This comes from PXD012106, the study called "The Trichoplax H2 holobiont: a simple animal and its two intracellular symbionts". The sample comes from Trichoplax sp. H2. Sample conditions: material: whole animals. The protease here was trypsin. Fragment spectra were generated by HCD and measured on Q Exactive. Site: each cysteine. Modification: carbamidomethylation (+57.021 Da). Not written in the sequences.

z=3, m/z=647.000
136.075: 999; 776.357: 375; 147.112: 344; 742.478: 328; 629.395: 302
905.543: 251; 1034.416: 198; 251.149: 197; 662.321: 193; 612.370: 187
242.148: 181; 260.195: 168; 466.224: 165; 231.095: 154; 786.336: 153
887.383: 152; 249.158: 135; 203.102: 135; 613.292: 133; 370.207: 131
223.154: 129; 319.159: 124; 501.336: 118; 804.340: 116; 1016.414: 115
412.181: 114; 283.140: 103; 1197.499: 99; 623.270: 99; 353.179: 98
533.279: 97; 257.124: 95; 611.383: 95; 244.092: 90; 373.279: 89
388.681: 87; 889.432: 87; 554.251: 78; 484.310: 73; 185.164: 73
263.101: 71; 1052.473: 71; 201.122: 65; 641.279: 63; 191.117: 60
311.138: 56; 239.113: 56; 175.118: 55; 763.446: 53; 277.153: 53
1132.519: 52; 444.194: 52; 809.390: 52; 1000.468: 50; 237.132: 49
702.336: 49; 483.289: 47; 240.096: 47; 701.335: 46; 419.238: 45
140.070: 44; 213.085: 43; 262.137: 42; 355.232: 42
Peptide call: TEVHSSYTEYLQQLLK
How sure: 0.99
Mods: none | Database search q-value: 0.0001
Matched peaks:
ion	m/z
y1	147.112
y2	260.195
y3	373.279
y4	501.336
y5	629.395
y6	742.478
y7	905.543
b2	231.095
b5	554.251
b6	641.279
b7	804.340
b10	1197.499
y4-NH3	484.310
y5-NH3	612.370
b2-H2O	213.085
b6-H2O	623.270
b7-H2O	786.336
b8-H2O	887.383
b8-H2O²⁺	444.194
a2	203.102
a6	613.292
a7	776.357
internal-VH	237.132
internal-LQ	242.148
internal-YL-CO	249.158
internal-QQ	257.124
internal-YL	277.153
internal-QLL	355.232
internal-LQQ	370.207
internal-LQQL	483.289
imm. Y	136.075